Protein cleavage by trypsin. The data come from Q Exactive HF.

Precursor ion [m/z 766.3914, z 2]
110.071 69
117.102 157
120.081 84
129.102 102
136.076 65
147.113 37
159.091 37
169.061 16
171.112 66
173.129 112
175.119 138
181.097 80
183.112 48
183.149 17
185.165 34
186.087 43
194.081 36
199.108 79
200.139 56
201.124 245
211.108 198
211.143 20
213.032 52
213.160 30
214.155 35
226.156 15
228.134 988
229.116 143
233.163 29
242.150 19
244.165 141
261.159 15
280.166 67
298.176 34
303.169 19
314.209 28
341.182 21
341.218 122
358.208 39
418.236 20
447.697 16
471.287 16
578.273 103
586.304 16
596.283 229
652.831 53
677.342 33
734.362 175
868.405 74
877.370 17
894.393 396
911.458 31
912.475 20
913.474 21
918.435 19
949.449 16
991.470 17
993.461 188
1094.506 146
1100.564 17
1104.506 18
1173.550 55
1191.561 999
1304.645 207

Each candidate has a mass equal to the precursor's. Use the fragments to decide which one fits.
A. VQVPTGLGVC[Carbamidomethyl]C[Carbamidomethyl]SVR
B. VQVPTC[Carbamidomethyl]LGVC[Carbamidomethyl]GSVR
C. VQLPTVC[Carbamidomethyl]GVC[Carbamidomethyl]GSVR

C.

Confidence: confident, 99%
Fragment annotation: 171.112: int PT-CO; 173.129: int TV-CO; 175.119: y1; 181.097: int PT-H2O; 183.112: int TV-H2O; 183.149: int LP-CO; 199.108: int PT; 200.139: a2; 201.124: int TV; 211.108: b2-NH3; 211.143: int LP; 214.155: int QL-CO; 228.134: b2; 242.150: int QL; 280.166: int PTV-H2O; 298.176: int PTV; 341.218: b3; 418.236: y4; 447.697: y8++; 578.273: y5; 596.283: y11++; 652.831: y12++; 677.342: y6; 734.362: y7; 877.370: y8-NH3; 894.393: y8; 993.461: y9; 1094.506: y10; 1173.550: y11-H2O; 1191.561: y11; 1304.645: y12